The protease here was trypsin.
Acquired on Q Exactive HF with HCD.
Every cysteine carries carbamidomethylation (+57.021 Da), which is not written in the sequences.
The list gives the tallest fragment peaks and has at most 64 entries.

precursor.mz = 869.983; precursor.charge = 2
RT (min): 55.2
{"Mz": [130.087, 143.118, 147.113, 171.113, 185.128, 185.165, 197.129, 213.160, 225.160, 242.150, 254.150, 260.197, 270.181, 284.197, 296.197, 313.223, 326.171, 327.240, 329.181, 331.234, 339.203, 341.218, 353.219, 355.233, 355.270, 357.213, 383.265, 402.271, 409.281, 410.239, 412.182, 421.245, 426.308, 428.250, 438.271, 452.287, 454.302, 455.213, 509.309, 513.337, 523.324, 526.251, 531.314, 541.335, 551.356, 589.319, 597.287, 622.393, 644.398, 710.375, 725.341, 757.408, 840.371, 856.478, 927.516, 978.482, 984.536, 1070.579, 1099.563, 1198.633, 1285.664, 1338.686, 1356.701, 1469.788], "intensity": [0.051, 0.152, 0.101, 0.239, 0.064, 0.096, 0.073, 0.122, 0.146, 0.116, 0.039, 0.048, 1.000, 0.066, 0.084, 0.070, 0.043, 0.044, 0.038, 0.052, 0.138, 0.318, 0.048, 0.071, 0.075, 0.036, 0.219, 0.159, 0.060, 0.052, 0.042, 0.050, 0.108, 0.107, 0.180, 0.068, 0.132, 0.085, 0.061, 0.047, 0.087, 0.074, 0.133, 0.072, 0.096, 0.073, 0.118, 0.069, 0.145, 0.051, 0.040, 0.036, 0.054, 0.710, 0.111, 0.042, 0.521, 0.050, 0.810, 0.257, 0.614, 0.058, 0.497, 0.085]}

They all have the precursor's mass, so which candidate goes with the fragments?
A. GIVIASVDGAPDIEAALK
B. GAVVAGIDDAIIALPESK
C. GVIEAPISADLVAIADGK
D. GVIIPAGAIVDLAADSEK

Answer: A
Matched fragment ions of the b and y series: 19 for A, 1 for B, 3 for C and 6 for D.

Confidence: 0.99
Assigned peaks: 130.087 y1-NH3+; 143.118 a2+; 147.113 y1+; 171.113 b2+; 185.128 int. IA; 185.165 int. IV-CO; 213.160 int. IV; 260.197 y2+; 270.181 b3+; 284.197 int. VIA; 313.223 y3-H2O+; 326.171 int. PDI; 331.234 y3+; 355.270 a4+; 383.265 b4+; 402.271 y4+; 426.308 a5+; 454.302 b5+; 455.213 int. PDIE; 513.337 a6+; 523.324 b6-H2O+; 526.251 int. PDIEA; 531.314 y5+; 541.335 b6+; 597.287 int. PDIEAA; 622.393 b7-H2O+; 644.398 y6+; 856.478 y8+; 927.516 y9+; 984.536 y10+; 1099.563 y11+; 1198.633 y12+; 1285.664 y13+; 1338.686 y14-H2O+; 1356.701 y14+; 1469.788 y15+